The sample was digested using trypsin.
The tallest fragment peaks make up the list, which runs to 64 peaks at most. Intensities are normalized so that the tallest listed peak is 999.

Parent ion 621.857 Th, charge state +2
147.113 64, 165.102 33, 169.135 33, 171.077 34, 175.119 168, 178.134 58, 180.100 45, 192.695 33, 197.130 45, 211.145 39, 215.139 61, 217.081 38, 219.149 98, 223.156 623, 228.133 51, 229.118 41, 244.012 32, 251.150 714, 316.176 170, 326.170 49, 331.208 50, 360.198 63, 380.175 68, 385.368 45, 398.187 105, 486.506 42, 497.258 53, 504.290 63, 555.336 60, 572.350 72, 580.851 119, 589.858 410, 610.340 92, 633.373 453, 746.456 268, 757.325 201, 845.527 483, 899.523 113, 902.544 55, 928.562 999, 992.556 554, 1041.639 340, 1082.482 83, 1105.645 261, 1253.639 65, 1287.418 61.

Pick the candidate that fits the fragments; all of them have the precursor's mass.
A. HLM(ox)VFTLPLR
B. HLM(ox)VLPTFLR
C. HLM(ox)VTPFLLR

Choose B, HLM(ox)VLPTFLR. For the b and y ions, the match counts are 8 for A, 10 for B and 8 for C.

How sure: 0.99
What each peak is: 175.119: y(1) | 211.145: int(LP) | 223.156: a(2) | 251.150: b(2) | 360.198: int(LM(ox)V) | 380.175: b(3)-H2O | 398.187: b(3) | 497.258: b(4) | 589.858: precursor-CH4SO++ | 610.340: b(5) | 633.373: y(5) | 746.456: y(6) | 845.527: y(7) | 928.562: y(8)-CH4SO | 992.556: y(8) | 1105.645: y(9)